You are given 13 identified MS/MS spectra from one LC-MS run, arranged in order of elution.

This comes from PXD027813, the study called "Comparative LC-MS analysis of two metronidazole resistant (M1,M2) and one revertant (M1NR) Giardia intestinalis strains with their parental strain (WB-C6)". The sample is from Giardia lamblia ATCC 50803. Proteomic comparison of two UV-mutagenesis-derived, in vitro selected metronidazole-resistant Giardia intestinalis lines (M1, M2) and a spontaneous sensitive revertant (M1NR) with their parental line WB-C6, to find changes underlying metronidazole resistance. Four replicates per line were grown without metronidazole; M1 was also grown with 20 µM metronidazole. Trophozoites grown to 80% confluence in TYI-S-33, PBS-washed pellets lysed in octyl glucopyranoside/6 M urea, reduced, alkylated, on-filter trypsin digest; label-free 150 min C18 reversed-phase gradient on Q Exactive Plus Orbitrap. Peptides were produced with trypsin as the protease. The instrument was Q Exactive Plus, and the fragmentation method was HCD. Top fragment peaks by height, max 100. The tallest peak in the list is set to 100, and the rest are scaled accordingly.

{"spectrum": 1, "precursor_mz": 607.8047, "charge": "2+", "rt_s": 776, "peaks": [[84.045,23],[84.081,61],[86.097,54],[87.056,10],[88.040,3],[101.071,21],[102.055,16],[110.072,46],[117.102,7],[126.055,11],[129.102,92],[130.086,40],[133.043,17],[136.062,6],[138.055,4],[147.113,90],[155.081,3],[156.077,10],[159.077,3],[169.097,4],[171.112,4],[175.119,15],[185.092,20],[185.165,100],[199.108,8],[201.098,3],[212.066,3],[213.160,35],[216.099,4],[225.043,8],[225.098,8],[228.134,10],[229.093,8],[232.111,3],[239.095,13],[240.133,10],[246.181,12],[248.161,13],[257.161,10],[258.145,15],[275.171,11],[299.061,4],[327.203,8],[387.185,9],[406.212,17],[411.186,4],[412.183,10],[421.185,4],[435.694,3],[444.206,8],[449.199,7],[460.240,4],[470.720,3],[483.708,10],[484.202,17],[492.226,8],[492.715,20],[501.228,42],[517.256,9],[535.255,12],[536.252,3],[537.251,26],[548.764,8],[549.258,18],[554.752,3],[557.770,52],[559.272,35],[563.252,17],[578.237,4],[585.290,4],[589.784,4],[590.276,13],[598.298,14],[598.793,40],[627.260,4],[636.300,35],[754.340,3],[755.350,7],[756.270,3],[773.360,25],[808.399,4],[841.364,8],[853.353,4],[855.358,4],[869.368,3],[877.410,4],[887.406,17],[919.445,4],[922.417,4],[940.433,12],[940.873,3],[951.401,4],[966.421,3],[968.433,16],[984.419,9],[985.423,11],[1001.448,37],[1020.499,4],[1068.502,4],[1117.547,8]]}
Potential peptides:
  PPTDTNQSVQK [99%]
Chemical formula: C50H83N15O20
Matched intensity: 33%
Source protein: Coiled-coil protein (GL50803_00102248, A8BCZ2)
Neutral mass: 1213.595 Da
Ion assignments:
imm Q-NH3	84.045
imm K-NH3	84.081
imm N	87.056
imm D	88.040
imm Q	101.071
y1-H2O	129.102
y1-NH3	130.086
y1	147.113
y2-H2O	257.161
y2-NH3	258.145
y2	275.171
b4	411.186
y10++	559.272
prec-H2O++	598.793
b7	754.340
b8	841.364
y8	919.445
b9-H2O	922.417
b9	940.433
y9	1020.499
b10	1068.502
y10	1117.547

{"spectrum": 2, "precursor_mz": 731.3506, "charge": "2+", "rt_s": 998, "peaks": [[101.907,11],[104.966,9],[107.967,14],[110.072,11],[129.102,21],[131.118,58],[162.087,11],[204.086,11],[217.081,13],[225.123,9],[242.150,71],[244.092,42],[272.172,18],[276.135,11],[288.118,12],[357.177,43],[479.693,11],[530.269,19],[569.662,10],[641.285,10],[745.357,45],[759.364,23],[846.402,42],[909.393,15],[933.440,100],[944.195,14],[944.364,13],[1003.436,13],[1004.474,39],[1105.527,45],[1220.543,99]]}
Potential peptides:
  LQDTASTSQGSNPR [99%]
Chemical formula: C57H96N20O25
Matched intensity: 69%
Source protein: Uncharacterized protein (GL50803_0016089, A8B3M6)
Neutral mass: 1460.687 Da
Ion assignments:
int(DT)	217.081
b2-NH3	225.123
b2	242.150
int(QD)	244.092
y2	272.172
int(DTA)	288.118
b3	357.177
y5	530.269
y7	745.357
y8	846.402
y9	933.440
y10	1004.474
y11	1105.527
y12	1220.543

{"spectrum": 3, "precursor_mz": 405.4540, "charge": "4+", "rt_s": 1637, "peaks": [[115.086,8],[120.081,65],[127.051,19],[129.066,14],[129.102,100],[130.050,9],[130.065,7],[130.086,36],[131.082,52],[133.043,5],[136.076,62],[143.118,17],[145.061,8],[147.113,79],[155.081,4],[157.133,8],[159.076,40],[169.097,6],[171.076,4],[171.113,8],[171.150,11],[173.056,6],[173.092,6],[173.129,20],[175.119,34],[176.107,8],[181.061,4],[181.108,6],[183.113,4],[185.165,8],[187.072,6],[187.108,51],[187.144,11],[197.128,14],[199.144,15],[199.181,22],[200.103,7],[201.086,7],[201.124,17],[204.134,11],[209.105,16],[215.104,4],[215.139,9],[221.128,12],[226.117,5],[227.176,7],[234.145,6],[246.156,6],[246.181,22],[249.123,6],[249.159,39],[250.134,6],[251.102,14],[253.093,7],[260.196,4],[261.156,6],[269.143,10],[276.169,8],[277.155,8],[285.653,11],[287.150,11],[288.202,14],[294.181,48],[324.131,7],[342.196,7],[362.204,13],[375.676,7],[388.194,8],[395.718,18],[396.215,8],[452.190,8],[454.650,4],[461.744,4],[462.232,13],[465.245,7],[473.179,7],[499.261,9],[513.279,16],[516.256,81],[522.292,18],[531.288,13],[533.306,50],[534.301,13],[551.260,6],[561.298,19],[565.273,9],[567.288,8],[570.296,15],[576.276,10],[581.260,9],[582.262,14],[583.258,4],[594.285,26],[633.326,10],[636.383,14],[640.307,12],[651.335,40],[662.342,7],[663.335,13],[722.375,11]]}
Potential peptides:
  GAAHDLNQELAHTNK [99%]
Chemical formula: C67H107N23O24
Matched intensity: 25%
Source protein: Uncharacterized protein (GL50803_0086761, A8BIY8)
Neutral mass: 1617.787 Da
Ion assignments:
b2	129.066
y1-H2O	129.102
y1-NH3	130.086
y2++	131.082
y1	147.113
y3-NH3++	173.092
b3	200.103
y4++	250.134
y2	261.156
y5++	285.653
int(AHD)	324.131
y6++	342.196
y3	362.204
b5	452.190
y8-H2O++	461.744
y8-NH3++	462.232
y4	499.261
b6	565.273
y5	570.296

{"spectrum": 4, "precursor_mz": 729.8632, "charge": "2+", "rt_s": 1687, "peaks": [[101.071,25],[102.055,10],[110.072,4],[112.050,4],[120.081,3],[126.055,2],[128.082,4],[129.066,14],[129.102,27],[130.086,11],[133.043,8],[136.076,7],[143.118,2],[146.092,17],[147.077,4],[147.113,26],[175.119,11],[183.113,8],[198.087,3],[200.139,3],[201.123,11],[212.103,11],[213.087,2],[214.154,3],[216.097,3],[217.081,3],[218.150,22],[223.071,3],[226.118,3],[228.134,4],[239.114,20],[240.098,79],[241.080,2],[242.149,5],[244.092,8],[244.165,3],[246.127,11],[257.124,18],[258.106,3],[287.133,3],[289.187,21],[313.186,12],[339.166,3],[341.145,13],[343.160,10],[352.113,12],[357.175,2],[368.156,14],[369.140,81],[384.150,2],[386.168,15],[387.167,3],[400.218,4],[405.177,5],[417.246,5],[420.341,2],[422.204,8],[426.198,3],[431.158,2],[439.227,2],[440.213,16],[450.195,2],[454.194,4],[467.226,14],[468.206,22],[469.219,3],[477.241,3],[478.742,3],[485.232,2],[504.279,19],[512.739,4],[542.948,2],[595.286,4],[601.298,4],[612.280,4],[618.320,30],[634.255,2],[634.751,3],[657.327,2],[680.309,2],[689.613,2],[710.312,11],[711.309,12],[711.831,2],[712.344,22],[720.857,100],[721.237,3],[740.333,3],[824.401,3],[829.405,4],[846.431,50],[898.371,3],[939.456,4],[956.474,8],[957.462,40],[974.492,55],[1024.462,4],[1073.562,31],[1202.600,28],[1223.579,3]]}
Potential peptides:
  QQEVQDLNSQAAK [99%]
Chemical formula: C59H99N19O24
Matched intensity: 74%
Source protein: Uncharacterized protein (GL50803_008974, A8BCH6)
Neutral mass: 1457.712 Da
Ion assignments:
a1	101.071
imm E	102.055
y1-H2O	129.102
y1-NH3	130.086
y1	147.113
int(SQ-H2O)	198.087
y2-H2O	200.139
y2-NH3	201.123
int(SQ)	216.097
y2	218.150
int(VQ)	228.134
b2-H2O	239.114
b2-NH3	240.098
int(QD)	244.092
b2	257.124
int(QE)	258.106
int(SQA)	287.133
y3	289.187
int(QEV-H2O)	339.166
int(VQD)	343.160
int(QEV)	357.175
b3-H2O	368.156
b3-NH3	369.140
b3	386.168
y4-NH3	400.218
y4	417.246
b4-H2O	467.226
b4-NH3	468.206
y9-H2O++	478.742
b4	485.232
y5	504.279
b5-H2O	595.286
y6-NH3	601.298
y6	618.320
b6-H2O	710.312
prec-H2O++	720.857
y8-NH3	829.405
y8	846.431
y9-H2O	956.474
y9-NH3	957.462
y9	974.492
b9-H2O	1024.462
y10	1073.562
y11	1202.600

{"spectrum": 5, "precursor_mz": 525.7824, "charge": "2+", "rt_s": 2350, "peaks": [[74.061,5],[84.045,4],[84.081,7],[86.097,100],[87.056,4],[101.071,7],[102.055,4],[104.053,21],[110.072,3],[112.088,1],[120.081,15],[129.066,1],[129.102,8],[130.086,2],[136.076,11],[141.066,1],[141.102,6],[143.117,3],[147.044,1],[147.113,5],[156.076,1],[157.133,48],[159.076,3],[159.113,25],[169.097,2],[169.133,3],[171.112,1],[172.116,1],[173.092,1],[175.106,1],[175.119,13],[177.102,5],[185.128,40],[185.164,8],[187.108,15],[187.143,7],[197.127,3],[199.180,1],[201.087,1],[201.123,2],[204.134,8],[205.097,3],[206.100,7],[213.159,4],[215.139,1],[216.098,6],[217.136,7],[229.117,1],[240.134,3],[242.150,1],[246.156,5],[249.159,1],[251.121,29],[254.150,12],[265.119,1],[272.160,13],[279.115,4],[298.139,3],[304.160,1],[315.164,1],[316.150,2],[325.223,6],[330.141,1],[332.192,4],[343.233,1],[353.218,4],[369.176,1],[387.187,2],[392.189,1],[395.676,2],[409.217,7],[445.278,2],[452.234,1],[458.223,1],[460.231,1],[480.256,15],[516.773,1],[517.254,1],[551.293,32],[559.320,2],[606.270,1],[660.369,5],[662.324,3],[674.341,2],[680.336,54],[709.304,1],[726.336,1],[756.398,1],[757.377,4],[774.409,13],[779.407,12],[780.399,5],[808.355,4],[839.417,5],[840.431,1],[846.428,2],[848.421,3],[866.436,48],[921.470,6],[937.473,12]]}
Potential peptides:
  LASVEAAYAR [99%]
Chemical formula: C46H75N13O15
Matched intensity: 65%
Source protein: Uncharacterized protein (GL50803_0017249, A8BAF5)
Neutral mass: 1049.550 Da
Ion assignments:
imm E-H2O	84.045
imm L/I	86.097
imm E	102.055
imm R-NH3	112.088
imm Y	136.076
int(AS-H2O)	141.066
a2	157.133
int(AS)	159.076
int(SV-CO)	159.113
int(SV-H2O)	169.097
int(EA-CO)	173.092
y1	175.119
b2	185.128
int(SV)	187.108
int(EA)	201.087
int(VE-CO)	201.123
int(VE)	229.117
y2	246.156
b3-H2O	254.150
b3	272.160
int(SVE-H2O)	298.139
int(SVE)	316.150
b4-H2O	353.218
int(ASVE)	387.187
y3-NH3	392.189
y3	409.217
y9-H2O++	460.231
y4	480.256
prec-H2O++	516.773
y5	551.293
y6-H2O	662.324
y6	680.336
y7	779.407
y8-H2O	848.421
y8	866.436
y9	937.473

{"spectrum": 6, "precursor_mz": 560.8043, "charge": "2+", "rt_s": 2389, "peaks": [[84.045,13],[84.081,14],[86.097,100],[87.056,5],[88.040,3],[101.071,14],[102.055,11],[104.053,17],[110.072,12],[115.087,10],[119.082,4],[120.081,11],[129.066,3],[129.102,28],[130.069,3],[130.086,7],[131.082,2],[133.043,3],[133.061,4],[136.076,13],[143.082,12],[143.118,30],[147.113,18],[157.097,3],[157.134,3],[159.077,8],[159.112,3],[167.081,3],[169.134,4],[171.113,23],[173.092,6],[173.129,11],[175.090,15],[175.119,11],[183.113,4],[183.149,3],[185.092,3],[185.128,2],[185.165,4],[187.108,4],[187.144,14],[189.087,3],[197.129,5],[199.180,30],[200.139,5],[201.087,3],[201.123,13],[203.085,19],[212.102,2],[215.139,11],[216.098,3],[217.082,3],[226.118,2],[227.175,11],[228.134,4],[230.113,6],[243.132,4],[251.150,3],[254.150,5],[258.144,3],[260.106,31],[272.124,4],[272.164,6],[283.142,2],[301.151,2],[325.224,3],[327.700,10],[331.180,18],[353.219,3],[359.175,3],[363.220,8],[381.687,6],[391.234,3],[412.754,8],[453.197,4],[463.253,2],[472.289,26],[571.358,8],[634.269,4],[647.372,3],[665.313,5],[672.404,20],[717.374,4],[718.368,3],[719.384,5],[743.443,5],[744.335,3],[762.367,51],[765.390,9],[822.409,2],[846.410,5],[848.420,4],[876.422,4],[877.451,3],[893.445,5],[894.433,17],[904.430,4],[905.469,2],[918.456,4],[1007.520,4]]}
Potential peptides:
  ILEGQNTAFK [90%]
Chemical formula: C50H81N13O16
Matched intensity: 32%
Source protein: Uncharacterized protein (GL50803_0014071, A8BKK1)
Neutral mass: 1119.594 Da
Ion assignments:
imm E-H2O	84.045
imm K-NH3	84.081
imm L/I	86.097
imm N	87.056
imm Q	101.071
imm E	102.055
imm F	120.081
y1-H2O	129.102
y1-NH3	130.086
y1	147.113
a2	199.180
b2	227.175
y7	765.390
y8-H2O	876.422
y8	894.433
y9	1007.520

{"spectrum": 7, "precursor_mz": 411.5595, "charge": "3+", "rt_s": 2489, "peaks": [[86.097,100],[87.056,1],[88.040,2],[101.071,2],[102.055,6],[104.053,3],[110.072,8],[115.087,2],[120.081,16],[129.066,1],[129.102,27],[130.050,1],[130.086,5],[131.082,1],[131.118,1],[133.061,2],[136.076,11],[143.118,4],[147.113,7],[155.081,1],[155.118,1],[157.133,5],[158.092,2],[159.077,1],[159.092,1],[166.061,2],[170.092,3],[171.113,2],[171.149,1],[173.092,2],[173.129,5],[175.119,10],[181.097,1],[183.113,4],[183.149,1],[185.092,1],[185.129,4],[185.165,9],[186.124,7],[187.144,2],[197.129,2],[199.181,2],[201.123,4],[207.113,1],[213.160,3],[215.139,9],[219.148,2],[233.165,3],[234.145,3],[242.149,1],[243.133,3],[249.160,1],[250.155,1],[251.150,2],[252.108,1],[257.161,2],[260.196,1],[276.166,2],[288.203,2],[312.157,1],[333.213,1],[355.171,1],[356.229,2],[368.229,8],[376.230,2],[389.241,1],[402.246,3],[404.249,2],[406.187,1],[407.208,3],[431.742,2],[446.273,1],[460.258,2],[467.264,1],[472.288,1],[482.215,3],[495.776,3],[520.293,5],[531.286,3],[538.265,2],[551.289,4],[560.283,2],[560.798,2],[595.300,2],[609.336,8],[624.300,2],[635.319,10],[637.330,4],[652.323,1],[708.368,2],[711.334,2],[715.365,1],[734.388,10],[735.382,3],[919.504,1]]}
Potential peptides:
  IEAGKVDIMTR [99%]
Chemical formula: C52H93N15O17S
Matched intensity: 46%
Source protein: UvrB/uvrC motif-containing protein (GL50803_007444, A8BYZ0)
Neutral mass: 1231.657 Da
Ion assignments:
imm L/I	86.097
imm D	88.040
int(AG-CO)	101.071
imm E	102.055
imm M	104.053
int(AG)	129.066
y1-NH3	158.092
y1	175.119
int(GK)	186.124
a2	215.139
b2	243.133
int(AGK)	257.161
y2	276.166
int(AGKV)	356.229
y3	407.208
y7++	431.742
y8++	460.258
y9++	495.776
y4	520.293
y10-H2O++	551.289
y5	635.319
y6	734.388
y8	919.504

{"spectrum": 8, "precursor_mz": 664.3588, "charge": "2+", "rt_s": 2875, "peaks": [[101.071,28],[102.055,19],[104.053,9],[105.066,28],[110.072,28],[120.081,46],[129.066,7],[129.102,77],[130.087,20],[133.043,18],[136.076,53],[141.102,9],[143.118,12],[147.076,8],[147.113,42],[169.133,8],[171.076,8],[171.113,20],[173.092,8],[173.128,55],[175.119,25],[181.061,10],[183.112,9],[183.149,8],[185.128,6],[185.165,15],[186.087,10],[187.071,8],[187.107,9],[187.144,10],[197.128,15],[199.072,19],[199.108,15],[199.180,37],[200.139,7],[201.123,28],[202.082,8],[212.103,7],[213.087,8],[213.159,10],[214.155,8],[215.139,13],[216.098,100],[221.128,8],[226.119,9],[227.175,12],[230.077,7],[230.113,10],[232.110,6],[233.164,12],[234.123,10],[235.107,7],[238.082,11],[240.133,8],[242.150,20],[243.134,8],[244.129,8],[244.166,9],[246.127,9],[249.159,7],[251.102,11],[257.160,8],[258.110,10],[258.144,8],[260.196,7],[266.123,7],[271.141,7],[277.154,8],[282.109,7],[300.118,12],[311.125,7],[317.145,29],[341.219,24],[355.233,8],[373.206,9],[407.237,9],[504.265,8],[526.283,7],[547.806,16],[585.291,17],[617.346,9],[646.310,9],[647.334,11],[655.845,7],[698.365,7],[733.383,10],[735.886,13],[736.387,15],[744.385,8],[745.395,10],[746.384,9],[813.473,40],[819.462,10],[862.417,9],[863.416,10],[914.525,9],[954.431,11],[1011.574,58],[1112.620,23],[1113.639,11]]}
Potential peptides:
  SQTPTPVLEVEK [99%]
Chemical formula: C58H98N14O21
Matched intensity: 34%
Source protein: Eukaryotic initiation factor 4E (GL50803_0096264, A0A644F4S5)
Neutral mass: 1326.703 Da
Ion assignments:
imm Q	101.071
imm E	102.055
y1-H2O	129.102
y1-NH3	130.087
y1	147.113
b2-NH3	199.072
b2	216.098
y2-H2O	258.144
b3-NH3	300.118
b3	317.145
y7++	407.237
y4	504.265
y10-H2O++	547.806
y5	617.346
prec-NH3++	655.845
y7	813.473
y8	914.525
y9	1011.574
y10	1112.620

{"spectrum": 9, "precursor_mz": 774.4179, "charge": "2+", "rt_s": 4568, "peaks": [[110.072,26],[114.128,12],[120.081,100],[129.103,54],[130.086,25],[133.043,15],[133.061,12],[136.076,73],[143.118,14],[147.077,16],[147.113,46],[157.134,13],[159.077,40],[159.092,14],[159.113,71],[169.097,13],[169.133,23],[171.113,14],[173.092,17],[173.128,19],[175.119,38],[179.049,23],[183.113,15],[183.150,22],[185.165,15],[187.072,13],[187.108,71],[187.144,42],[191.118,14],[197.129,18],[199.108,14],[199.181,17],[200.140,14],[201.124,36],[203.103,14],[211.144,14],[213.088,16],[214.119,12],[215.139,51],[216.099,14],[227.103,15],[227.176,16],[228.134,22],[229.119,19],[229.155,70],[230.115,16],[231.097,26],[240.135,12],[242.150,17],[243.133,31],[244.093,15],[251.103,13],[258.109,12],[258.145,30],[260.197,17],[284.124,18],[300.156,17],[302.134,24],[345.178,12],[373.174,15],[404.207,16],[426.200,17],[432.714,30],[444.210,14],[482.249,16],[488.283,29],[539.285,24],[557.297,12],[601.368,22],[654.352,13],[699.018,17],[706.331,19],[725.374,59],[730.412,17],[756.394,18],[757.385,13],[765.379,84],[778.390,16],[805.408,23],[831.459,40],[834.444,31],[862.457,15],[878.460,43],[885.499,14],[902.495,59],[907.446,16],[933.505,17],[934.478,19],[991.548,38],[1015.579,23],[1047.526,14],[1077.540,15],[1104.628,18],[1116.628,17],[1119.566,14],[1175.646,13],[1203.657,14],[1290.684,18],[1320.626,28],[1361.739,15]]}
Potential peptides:
  TEAAALLIPYEAGTK [99%]
Chemical formula: C70H114N16O23
Matched intensity: 25%
Source protein: non-specific serine/threonine protein kinase (GL50803_008445, A8BXP9)
Neutral mass: 1546.821 Da
Ion assignments:
y1-H2O	129.103
y1-NH3	130.086
imm Y	136.076
y1	147.113
a2	203.103
b2-H2O	213.088
int(AAA)	214.119
int(AGT)	230.115
b2	231.097
int(EAG)	258.109
b3-H2O	284.124
b3	302.134
a4	345.178
b4	373.174
b5-H2O	426.200
b5	444.210
b6-H2O	539.285
b6	557.297
y7	765.379
y8	878.460
y9	991.548
y10	1104.628

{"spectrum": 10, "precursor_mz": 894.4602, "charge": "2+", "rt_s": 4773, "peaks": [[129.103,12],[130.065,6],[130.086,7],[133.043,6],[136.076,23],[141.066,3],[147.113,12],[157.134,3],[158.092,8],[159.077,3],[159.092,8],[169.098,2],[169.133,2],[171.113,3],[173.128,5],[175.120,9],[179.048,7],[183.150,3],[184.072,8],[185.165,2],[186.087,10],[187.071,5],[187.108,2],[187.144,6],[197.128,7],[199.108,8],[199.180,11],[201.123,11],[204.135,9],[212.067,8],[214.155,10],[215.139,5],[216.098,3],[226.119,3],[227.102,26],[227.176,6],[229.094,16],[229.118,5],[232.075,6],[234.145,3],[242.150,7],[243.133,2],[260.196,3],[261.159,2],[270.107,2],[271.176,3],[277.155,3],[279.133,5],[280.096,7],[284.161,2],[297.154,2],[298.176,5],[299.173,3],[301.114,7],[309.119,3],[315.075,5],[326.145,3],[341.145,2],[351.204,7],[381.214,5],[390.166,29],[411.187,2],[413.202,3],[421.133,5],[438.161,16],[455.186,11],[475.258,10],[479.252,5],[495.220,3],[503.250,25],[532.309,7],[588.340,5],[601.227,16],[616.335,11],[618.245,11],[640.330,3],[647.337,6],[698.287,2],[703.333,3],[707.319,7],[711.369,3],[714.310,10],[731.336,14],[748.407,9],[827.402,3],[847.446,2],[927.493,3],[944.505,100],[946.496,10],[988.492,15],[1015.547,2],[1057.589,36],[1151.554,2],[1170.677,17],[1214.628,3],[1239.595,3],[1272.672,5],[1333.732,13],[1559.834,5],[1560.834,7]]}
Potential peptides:
  NNPEYIIPTVDNLASK [99%]
Chemical formula: C79H126N20O27
Matched intensity: 63%
Source protein: pyruvate dehydrogenase (NADP(+)) (GL50803_00114609, E2RTZ1)
Neutral mass: 1786.906 Da
Ion assignments:
y1-H2O	129.103
y1-NH3	130.086
imm Y	136.076
int(AS-H2O)	141.066
y1	147.113
int(AS)	159.077
int(PT-CO)	171.113
int(TV-CO)	173.128
int(PT)	199.108
int(II-CO)	199.180
int(TV)	201.123
b2-NH3	212.067
int(PE)	227.102
int(II)	227.176
b2	229.094
y2	234.145
int(YI)	277.155
int(PTV)	298.176
int(NLA)	299.173
b3-NH3	309.119
b3	326.145
int(NPE)	341.145
int(PEY)	390.166
int(PTVD)	413.202
b4-NH3	438.161
b4	455.186
int(PEYI)	503.250
y5	532.309
b5-NH3	601.227
int(PEYII)	616.335
int(PTVDNL)	640.330
y6	647.337
b6-NH3	714.310
b6	731.336
y8	847.446
y9	944.505
y10	1057.589
y11	1170.677
b11-NH3	1239.595
y12	1333.732
y14	1559.834
y14 M+1	1560.834

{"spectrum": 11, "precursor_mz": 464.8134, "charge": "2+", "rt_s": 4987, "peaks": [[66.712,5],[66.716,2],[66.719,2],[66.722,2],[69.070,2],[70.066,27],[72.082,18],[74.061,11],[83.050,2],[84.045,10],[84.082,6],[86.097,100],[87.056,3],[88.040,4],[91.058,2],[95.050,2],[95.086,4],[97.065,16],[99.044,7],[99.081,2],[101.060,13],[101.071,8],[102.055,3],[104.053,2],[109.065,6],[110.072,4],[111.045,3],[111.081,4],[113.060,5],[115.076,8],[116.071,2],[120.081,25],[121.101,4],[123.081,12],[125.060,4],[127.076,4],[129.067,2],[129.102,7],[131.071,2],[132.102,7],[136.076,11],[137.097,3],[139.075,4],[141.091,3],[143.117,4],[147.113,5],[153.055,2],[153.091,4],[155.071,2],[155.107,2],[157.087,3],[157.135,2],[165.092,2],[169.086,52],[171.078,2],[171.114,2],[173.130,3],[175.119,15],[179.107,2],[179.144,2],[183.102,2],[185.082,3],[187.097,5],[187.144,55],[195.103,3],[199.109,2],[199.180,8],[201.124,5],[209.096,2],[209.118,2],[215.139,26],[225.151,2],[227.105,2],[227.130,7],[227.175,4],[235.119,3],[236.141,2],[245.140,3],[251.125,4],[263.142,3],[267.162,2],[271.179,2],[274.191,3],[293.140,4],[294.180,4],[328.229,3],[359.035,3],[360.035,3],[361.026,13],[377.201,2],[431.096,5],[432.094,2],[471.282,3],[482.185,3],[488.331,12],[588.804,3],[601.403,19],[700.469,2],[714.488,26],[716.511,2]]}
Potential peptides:
  TLILSILR [90%]
Chemical formula: C43H81N11O11
Matched intensity: 34%
Source protein: Kinase, NEK (GL50803_0014934, A0A644F598)
Neutral mass: 927.612 Da
Ion assignments:
a1	74.061
imm L/I	86.097
y1	175.119
a2	187.144
b2	215.139
y2-NH3	271.179
y5	601.403
y6	714.488

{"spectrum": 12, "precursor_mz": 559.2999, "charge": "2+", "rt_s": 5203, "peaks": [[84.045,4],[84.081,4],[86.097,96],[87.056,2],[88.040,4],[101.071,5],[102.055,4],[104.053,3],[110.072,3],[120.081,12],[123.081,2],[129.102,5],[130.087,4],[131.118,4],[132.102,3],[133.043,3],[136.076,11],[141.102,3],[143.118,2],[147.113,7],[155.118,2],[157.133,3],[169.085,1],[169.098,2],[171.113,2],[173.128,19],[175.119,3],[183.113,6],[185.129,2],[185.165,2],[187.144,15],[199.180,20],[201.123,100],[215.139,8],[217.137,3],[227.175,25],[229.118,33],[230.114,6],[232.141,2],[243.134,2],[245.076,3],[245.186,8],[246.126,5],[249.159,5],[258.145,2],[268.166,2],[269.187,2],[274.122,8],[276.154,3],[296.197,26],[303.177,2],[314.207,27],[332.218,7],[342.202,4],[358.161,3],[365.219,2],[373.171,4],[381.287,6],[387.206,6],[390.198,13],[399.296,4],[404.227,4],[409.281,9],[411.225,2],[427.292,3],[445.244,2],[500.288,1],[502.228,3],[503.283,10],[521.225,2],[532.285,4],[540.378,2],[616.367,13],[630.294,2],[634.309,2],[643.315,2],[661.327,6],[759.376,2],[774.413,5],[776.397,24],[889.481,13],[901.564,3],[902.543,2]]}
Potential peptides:
  DLLC(+57.02)LLNEK [99%]
Chemical formula: C48H84N12O16S
Matched intensity: 65%
Source protein: Coiled-coil protein (GL50803_009515, A8BNH0)
Neutral mass: 1116.585 Da
Ion assignments:
imm E-H2O	84.045
imm K-NH3	84.081
imm L/I	86.097
imm N	87.056
a1	88.040
imm E	102.055
y1-H2O	129.102
y1-NH3	130.087
imm C(cam)	133.043
y1	147.113
int(LL-CO)	199.180
a2	201.123
int(LL)	227.175
b2	229.118
int(LC(+57.02)-CO)	246.126
y2-H2O	258.145
int(LC(+57.02))	274.122
y2	276.154
a3	314.207
b3	342.202
y3-NH3	373.171
int(LLC(+57.02))	387.206
y3	390.198
y7++	445.244
int(LLC(+57.02)L)	500.288
b4	502.228
y4	503.283
y5	616.367
y6-NH3	759.376
y6	776.397
y7	889.481

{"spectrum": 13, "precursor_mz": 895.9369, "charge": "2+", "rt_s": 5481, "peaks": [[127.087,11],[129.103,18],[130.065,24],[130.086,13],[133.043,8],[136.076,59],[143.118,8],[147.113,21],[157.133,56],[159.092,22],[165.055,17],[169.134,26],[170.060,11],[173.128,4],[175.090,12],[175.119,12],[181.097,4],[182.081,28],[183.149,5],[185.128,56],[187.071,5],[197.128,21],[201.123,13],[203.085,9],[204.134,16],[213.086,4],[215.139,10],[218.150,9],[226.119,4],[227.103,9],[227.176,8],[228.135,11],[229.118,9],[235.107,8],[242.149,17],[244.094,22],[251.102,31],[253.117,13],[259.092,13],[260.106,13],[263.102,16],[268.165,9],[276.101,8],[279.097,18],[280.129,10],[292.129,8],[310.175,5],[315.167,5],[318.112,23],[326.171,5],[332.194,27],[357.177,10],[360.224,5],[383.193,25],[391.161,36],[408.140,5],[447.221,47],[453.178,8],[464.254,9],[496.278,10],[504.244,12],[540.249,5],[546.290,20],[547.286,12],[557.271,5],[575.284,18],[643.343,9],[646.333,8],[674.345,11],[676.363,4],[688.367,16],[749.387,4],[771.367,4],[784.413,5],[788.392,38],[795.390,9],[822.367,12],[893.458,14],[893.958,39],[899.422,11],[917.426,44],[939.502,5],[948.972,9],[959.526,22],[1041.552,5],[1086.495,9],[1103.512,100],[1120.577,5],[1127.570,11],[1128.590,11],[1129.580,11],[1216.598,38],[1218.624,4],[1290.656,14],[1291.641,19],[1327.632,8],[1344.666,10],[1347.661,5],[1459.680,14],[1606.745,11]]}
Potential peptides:
  AIFDQLWENQVDNAK [99%]
Chemical formula: C80H119N21O26
Matched intensity: 51%
Source protein: leucine--tRNA ligase (GL50803_008621, A8BY54)
Neutral mass: 1789.859 Da
Ion assignments:
y1-H2O	129.103
y1-NH3	130.086
y1	147.113
a2	157.133
imm W	159.092
b2	185.128
y2-NH3	201.123
y2	218.150
int(QV)	228.135
int(FD-CO)	235.107
int(QL)	242.149
int(DQ)	244.094
int(FD)	263.102
y3-NH3	315.167
b3	332.194
int(DQL)	357.177
int(FDQ)	391.161
b4	447.221
int(IFDQ)	504.244
y5	546.290
a5	547.286
b5-H2O	557.271
b5	575.284
y6	674.345
b6	688.367
y7-NH3	771.367
y7	788.392
y8-H2O	899.422
y8	917.426
y9-NH3	1086.495
y9	1103.512
y10	1216.598
b11-NH3	1327.632
b11	1344.666
b12	1459.680
y13	1606.745